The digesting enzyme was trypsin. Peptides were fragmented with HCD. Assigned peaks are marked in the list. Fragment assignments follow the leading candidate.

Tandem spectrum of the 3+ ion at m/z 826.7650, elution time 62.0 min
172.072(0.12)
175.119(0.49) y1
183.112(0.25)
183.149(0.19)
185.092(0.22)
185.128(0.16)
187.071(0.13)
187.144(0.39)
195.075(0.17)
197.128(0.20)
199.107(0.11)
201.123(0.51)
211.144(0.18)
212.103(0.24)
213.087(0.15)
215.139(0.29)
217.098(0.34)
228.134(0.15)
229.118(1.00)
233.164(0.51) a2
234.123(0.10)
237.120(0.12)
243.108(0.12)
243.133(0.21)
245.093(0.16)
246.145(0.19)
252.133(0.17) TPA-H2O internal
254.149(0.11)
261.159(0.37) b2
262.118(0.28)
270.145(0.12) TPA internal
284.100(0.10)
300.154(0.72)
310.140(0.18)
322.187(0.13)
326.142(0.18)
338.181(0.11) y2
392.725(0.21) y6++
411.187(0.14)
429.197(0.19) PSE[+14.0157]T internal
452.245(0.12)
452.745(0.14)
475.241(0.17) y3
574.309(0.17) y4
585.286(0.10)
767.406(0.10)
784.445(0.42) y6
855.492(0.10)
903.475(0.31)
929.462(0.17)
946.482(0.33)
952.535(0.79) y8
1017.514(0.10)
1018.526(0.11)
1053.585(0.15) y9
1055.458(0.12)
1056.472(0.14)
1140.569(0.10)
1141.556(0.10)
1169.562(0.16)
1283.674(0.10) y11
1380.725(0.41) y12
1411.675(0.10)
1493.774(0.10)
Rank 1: IFFANQTYLPSE[+14.0157]TPAPLVHYR
Est. probability: 85%
Mods: methylation on E12; Elemental formula: C118H172N28O31; Calculated monoisotopic mass: 2477.2743 Da; Precursor error: -0.5 ppm; Bonds covered: 10 of 20; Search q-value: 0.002; Precursor neutral mass: 2477.273 Da; Order taken from the database: I1-F2, F3-L9, S11-E12, P14-A15, P16-L17